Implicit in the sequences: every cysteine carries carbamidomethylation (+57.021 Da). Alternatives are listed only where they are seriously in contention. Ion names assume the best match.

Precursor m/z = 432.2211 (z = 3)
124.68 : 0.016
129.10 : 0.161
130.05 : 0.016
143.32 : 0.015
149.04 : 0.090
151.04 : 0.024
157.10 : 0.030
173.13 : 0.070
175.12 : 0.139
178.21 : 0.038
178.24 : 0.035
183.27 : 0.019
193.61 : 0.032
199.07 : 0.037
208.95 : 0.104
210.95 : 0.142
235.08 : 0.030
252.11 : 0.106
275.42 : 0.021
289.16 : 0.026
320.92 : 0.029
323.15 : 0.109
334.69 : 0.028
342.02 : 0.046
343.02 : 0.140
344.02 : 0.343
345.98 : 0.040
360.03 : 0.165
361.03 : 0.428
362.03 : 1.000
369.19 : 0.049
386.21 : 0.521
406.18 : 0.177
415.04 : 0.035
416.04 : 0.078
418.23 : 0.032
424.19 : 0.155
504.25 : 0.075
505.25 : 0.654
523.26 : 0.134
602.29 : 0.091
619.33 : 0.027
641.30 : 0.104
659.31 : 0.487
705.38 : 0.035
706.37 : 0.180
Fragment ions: b_5-H2O (505.25); y_3 (386.21); y_6 (659.31); b_4-H2O (406.18); b_4 (424.19); y_1 (175.12); b_5 (523.26); b_3 (323.15); b_2 (252.11); y_6-H2O (641.30); y_5 (602.29); y_3-NH3 (369.19); y_3++ (193.61); b_2-NH3 (235.08); y_2 (289.16)
ID: NHATVIGSEPNR, probability 0.99
PTMs: none
Precursor mass error: -0.8 ppm
Share of listed intensity explained: 45%
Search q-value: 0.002
Termini: one end was not made by the enzyme

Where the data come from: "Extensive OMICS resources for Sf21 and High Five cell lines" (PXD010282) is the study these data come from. Species listed for the study: Spodoptera frugiperda and Trichoplusia ni. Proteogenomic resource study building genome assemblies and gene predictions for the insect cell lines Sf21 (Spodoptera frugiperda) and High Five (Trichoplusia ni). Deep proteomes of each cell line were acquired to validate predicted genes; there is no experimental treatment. Sample details: strain: High Five; material: cells; extract: tryptic peptides, high pH reversed-phase prefractionated; method: MaxQuant Andromeda peak list, HCD FTMS. Digestion protease: trypsin. Fragment m/z values are singly charged equivalents where a charge could be assigned, and as recorded otherwise.